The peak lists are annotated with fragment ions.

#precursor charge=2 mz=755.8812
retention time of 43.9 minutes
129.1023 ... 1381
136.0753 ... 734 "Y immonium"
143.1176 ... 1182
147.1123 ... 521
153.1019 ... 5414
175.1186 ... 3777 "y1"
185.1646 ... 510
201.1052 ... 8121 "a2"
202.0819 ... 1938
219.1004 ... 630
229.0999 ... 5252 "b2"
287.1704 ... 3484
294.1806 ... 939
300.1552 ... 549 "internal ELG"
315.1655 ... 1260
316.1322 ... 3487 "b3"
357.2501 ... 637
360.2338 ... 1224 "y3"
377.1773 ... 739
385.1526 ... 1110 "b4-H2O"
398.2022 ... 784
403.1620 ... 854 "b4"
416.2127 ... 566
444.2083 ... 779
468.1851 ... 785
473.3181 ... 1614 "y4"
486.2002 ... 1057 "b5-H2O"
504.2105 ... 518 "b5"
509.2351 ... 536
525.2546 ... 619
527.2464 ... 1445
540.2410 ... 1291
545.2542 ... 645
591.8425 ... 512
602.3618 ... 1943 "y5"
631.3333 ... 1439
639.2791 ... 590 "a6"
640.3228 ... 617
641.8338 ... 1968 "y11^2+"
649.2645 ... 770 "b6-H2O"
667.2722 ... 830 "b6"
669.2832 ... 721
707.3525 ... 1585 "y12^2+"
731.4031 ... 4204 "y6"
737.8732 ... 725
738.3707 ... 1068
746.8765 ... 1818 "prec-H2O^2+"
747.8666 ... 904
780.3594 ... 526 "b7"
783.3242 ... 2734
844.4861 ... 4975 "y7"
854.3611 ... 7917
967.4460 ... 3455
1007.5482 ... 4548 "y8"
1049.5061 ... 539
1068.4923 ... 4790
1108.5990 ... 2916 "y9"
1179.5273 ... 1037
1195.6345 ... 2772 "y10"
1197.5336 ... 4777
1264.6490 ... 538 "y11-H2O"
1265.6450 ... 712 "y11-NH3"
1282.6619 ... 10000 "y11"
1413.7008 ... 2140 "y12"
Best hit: PMSSTYIEELGKR
Conf.: 0.99
Monoisotopic mass: 1509.7497 Da | Mass error: -1.2 ppm | Share of listed intensity explained: 55% | Cleavages seen: 11 of 12

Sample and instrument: In terms of species, the sample is from Homo sapiens. The method of fragmentation was HCD.